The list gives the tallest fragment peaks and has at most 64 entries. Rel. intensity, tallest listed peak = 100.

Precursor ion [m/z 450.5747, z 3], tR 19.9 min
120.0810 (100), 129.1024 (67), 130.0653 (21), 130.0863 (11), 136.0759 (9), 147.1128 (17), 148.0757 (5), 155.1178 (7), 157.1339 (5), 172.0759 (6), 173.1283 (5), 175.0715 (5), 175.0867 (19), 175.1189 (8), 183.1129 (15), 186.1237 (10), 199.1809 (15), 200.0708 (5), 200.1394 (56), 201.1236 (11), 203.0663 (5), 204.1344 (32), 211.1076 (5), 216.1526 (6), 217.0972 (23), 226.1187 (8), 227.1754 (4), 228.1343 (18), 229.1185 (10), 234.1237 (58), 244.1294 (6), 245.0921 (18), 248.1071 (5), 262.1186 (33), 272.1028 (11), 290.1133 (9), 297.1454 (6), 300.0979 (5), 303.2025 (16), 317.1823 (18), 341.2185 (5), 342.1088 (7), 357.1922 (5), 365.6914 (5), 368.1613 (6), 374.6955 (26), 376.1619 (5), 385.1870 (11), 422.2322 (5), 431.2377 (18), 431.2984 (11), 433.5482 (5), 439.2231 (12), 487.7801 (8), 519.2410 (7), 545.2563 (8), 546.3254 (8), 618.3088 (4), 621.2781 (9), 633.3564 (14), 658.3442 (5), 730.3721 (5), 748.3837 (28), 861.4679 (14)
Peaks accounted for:
147.1128 y1 +K
204.1344 y2 +G
303.2025 y3 +V
431.2984 y4 +K
216.1526 y4 2+
546.3254 y5 +D
633.3564 y6 +S
317.1823 y6 2+
748.3837 y7 +D
374.6955 y7 2+
861.4679 y8 +L
431.2377 y8 2+
487.7801 y9 2+ +L
262.1186 b2 +NF
376.1619 b3 +N
129.1024 y1-H2O
130.0863 y1-NH3
186.1237 y2-H2O
730.3721 y7-H2O
365.6914 y7-H2O 2+
422.2322 y8-H2O 2+
245.0921 b2-NH3
234.1237 a2
175.0715 internal DS-CO
199.1809 internal LL-CO
200.1394 internal NL-CO
201.1236 internal LD-CO
203.0663 internal DS
227.1754 internal LL
228.1343 internal NL
229.1185 internal LD
244.1294 internal DK
341.2185 internal NLL
120.0810 immonium F
Call: NFNLLDSDKVGK
How sure: 99%
Share of listed intensity explained: 72%; Bonds covered: 10 of 11; Measured neutral mass: 1348.702 Da

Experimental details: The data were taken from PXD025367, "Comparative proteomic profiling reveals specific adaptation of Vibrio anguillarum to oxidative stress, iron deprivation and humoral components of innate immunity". This one is from Vibrio anguillarum. Digestion: trypsin. MS instrument: Q Exactive | fragmentation: HCD.